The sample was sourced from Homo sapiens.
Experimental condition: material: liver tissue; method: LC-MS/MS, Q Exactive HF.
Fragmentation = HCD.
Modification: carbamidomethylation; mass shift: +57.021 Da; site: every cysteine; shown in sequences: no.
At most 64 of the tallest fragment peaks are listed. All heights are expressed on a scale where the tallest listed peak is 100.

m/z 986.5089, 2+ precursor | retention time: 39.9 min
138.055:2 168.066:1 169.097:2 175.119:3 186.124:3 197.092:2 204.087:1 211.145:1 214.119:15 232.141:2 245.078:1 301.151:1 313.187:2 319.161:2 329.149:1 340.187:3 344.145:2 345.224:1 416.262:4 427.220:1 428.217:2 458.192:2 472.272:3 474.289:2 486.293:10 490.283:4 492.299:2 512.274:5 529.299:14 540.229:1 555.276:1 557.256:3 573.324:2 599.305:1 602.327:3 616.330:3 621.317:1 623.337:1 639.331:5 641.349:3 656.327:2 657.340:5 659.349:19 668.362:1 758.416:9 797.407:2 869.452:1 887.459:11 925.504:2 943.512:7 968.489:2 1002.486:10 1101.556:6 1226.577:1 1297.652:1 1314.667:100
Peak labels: y7 = 659.35 | internal VGG = 214.12 | y9 = 887.46 | y10 = 1002.49 | y8 = 758.42 | y11 = 1101.56 | b12^2 = 657.34 | y4 = 416.26 | y1 = 175.12 | y6 = 602.33 | internal VDE = 344.15 | y2 = 232.14 | y3 = 345.22 | y13-H2O = 1297.65 | y9-H2O = 869.45
Proposed sequence: TALWGKVN(deam)VDEVGGEALGR
Probability: 0.85
Next best: TALWGKVNVDEVGGEALGR picked at isotope +1 (prob. 0.10)
A deamidated peptide is hard to tell from a heavier isotope of the unmodified one.
Mods: deamidation on N8
Chemical formula: C86H138N24O29
Calculated mass: 1971.0062 Da
Mass error: -1.5 ppm
Matched intensity: 31%
Protein match: Hemoglobin subunit beta (HBB, P68871)
Species: Homo sapiens
Neutral mass: 1971.003 Da